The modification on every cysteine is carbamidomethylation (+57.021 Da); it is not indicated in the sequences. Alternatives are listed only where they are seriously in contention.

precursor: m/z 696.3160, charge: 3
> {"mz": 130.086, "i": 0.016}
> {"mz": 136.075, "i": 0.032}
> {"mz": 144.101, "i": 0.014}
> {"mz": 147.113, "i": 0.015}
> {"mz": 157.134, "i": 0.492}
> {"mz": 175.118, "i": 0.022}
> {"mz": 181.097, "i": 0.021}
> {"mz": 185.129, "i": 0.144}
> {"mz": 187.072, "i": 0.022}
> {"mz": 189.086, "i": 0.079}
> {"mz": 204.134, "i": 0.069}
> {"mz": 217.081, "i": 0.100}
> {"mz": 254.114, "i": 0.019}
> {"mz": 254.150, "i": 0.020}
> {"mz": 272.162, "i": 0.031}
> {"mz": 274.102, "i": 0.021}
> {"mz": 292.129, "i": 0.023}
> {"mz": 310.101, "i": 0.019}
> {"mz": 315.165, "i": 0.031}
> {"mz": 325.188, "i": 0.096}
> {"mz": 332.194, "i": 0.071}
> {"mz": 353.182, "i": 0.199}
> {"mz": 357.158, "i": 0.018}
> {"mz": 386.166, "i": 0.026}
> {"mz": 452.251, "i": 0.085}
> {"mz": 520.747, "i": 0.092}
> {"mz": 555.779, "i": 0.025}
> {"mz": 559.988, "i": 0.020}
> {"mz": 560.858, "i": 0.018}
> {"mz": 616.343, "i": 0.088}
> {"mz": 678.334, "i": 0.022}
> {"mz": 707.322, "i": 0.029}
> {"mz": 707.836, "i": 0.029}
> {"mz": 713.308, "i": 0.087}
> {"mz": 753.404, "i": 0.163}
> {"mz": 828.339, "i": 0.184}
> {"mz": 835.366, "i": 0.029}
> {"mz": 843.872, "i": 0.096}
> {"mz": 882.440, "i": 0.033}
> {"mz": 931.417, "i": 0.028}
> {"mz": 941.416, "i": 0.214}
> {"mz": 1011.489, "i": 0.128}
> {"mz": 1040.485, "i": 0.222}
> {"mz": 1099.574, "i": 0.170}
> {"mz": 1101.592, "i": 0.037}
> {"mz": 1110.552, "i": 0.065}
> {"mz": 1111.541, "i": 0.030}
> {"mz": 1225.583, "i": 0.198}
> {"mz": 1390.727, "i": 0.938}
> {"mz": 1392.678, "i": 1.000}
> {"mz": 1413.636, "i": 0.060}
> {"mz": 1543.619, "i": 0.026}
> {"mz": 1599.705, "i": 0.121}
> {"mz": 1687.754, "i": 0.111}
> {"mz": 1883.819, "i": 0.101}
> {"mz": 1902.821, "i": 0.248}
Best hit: AISESGEGMDVEEHNGIQGK - 99%
PTMs: none
Calculated monoisotopic mass: 2085.9273 Da
Error: -0.5 ppm
Bonds covered: 14 of 19
Source protein: RNA-binding protein pno1 (LOC113494309, A0A7E5VJL9)
Species: Trichoplusia ni
Observed mass: 2085.926 Da
Order taken from the database: A1-I2, G6-E7, G8-M9, N15-I17
Annotation: y1-NH3 130.086, y1 147.113, a2 157.134, b2 185.129, y2 204.134, b3-H2O 254.150, b3 272.162, int. ESG 274.102, y3-NH3 315.165, y3 332.194, y10²⁺ 555.779, y6 616.343, y13²⁺ 707.322, b8-H2O 713.308, y7 753.404, y16-NH3²⁺ 835.366, y16²⁺ 843.872, y8 882.440, y9 1011.489, y10 1110.552, y11 1225.583, y13 1413.636, y15 1599.705, b18 1883.819, y18 1902.821

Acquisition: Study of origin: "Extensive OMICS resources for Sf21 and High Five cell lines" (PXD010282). The study covers Spodoptera frugiperda and Trichoplusia ni. The proteins were cleaved with trypsin. Processing: isotope clusters collapsed and converted to charge 1; other peaks left as measured.